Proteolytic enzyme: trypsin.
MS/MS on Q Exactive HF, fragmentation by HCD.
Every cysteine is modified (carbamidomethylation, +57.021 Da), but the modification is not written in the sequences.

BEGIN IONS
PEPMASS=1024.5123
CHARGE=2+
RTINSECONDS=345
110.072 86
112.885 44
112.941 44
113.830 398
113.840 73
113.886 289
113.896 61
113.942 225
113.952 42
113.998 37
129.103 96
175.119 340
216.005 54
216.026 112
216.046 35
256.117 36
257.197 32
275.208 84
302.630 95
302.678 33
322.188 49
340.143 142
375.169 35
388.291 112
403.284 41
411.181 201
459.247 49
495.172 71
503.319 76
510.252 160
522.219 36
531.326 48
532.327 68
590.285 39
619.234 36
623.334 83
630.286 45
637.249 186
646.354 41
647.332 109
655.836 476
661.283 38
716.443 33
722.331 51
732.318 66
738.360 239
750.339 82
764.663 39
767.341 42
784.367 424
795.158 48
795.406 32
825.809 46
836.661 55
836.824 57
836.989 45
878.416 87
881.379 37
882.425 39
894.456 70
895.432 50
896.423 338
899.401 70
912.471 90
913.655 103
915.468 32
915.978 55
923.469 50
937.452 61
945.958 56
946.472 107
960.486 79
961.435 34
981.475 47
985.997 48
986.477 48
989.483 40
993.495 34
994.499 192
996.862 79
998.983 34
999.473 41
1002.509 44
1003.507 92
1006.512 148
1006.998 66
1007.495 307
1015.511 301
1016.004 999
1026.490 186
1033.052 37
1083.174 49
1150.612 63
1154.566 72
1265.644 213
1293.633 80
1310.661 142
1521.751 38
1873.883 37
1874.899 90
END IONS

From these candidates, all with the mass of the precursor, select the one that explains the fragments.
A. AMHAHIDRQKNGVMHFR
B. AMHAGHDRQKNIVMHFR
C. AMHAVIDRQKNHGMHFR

Candidate C, AMHAVIDRQKNHGMHFR.

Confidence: secure
Peak labels: 1016.004 p-NH3++ | 655.836 y10++ | 784.367 y6 | 175.119 y1 | 1015.511 p-H2O++ | 738.360 b7 | 411.181 b4 | 1026.490 y8 | 510.252 b5 | 340.143 b3 | 1310.661 y10 | 647.332 y10-NH3++ | 110.072 H immonium | 623.334 b6 | 1293.633 y10-NH3 | 1154.566 y9 | 894.456 b8 | 1150.612 b10 | 937.452 b16++ | 923.469 y15++ | 459.247 y3 | 322.188 y2 | 630.286 y5-NH3 | 767.341 y6-NH3 | 590.285 y4 | 1521.751 y12-NH3 | 1873.883 b16 | 881.379 y7-NH3